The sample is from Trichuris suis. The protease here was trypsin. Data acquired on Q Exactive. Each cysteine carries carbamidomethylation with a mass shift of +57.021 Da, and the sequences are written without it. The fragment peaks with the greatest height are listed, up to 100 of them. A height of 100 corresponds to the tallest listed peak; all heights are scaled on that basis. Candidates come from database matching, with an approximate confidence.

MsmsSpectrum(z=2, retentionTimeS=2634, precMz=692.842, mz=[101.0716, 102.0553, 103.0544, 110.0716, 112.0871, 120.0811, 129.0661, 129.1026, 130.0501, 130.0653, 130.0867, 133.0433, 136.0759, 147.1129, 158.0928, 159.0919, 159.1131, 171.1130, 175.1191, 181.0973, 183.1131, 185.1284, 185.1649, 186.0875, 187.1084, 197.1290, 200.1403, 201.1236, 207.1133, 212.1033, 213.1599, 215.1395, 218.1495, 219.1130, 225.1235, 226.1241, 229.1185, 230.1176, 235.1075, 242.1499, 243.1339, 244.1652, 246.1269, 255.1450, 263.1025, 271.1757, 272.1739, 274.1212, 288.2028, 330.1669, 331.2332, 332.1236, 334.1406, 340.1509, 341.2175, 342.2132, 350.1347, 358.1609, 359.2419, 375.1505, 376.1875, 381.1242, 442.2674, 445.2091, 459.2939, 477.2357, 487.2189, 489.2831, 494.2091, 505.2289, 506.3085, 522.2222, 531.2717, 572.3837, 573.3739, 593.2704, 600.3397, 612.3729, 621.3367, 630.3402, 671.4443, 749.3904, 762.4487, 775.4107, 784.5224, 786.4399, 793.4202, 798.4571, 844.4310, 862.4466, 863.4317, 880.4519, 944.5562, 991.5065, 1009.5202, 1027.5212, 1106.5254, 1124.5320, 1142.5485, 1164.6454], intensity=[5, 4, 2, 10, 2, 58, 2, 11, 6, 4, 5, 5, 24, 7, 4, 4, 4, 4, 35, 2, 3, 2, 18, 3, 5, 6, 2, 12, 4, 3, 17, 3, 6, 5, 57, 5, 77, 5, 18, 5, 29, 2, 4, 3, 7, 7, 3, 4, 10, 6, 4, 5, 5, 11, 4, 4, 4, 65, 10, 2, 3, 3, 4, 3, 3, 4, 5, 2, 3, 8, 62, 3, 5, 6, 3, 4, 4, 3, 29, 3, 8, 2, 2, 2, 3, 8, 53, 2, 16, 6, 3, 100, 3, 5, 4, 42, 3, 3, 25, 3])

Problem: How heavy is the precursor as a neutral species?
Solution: 1383.669 Da. Working: subtract the proton mass 1.00728 from the m/z, then multiply by 2.

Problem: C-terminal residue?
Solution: R = arginine.

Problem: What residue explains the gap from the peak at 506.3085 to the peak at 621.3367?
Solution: Difference 115.0282, in line with aspartate (D) (residue mass 115.0269).

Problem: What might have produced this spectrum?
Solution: [+42.0106]-SLDFSTADFALR (0.99)

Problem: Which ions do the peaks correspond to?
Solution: 102.0553 = a1+ | 112.0871 = immonium R-NH3 | 120.0811 = immonium F | 130.0501 = b1+ | 158.0928 = y1-NH3+ | 175.1191 = y1+ | 185.1284 = int(AL) | 201.1236 = int(LD-CO) | 207.1133 = int(FS-CO) | 215.1395 = a2+ | 219.1130 = int(FA) | 225.1235 = b2-H2O+ | 229.1185 = int(LD) | 235.1075 = int(FS) | 243.1339 = b2+ | 263.1025 = int(DF) | 271.1757 = y2-NH3+ | 288.2028 = y2+ | 330.1669 = a3+ | 332.1236 = int(DFS-H2O) | 334.1406 = int(ADF) | 340.1509 = b3-H2O+ | 342.2132 = y3-NH3+ | 350.1347 = int(DFS) | 358.1609 = b3+ | 359.2419 = y3+ | 375.1505 = int(STAD) | 376.1875 = int(LDF) | 477.2357 = a4+ | 487.2189 = b4-H2O+ | 489.2831 = y4-NH3+ | 505.2289 = b4+ | 506.3085 = y4+ | 621.3367 = y5+ | 775.4107 = y7-H2O+ | 793.4202 = y7+ | 862.4466 = y8-H2O+ | 863.4317 = y8-NH3+ | 880.4519 = y8+ | 1027.5212 = y9+ | 1124.5320 = y10-H2O+ | 1142.5485 = y10+

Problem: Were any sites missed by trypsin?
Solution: Zero missed sites.

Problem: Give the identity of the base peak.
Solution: The identity of the m/z 880.4519 peak is y8+: the last 8 residues (STADFALR), charge 1+.

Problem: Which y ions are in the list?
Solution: y1, y2, y3, y4, y5, y7, y8, y9 and y10.